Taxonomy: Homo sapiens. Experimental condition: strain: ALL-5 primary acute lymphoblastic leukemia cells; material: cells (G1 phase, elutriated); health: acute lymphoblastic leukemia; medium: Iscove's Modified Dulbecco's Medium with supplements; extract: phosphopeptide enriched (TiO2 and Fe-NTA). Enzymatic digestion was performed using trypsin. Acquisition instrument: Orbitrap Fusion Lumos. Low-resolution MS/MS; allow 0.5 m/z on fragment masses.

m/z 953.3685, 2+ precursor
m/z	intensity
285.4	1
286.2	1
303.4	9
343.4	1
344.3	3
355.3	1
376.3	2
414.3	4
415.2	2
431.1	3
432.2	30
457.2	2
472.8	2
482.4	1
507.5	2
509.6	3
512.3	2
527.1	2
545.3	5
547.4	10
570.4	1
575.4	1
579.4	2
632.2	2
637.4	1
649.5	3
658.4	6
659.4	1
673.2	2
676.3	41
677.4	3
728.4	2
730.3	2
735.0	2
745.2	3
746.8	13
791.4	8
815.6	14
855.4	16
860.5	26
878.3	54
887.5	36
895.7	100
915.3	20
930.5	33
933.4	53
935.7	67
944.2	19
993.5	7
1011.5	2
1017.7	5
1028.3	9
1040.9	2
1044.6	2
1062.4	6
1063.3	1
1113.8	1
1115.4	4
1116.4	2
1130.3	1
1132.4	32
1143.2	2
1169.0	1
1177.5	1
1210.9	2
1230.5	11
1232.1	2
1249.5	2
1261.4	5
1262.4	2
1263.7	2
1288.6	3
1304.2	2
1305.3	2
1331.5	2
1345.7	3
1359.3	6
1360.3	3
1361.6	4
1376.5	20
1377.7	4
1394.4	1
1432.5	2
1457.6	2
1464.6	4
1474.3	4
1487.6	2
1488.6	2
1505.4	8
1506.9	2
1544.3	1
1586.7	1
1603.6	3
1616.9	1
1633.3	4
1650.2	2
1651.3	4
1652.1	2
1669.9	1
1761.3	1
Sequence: (+229.16)-NSNSNS(+79.97)DSDEDEQR [70%] / (+229.16)-NSNS(+79.97)NSDSDEDEQR [25%]
Localization is not certain.
Species: Homo sapiens
Assignments for the leading candidate: y2 (303.4), b1 (344.3), y3 (432.2), b3 (545.3), y4 (547.4), y5-H2O (658.4), y5-H2O 13C (659.4), y5 (676.3), y5 13C (677.4), b5 (746.8), y6 (791.4), b6-H3PO4 (815.6), y7-H2O (860.5), y7 (878.3), b7-H3PO4 (930.5), parent-H2O^2+ (944.2), y8 (993.5), b8-H3PO4 (1017.7), b7 (1028.3), y9-H3PO4 (1062.4), y9-H3PO4 13C (1063.3), b8 (1115.4), b8 13C (1116.4), b9-H3PO4 (1132.4), b9 (1230.5), b10-H3PO4 (1261.4), b10-H3PO4 13C (1262.4), a10 (1331.5), y11 (1361.6), b11-H3PO4 (1376.5), y13-H3PO4 (1464.6), b12 (1603.6)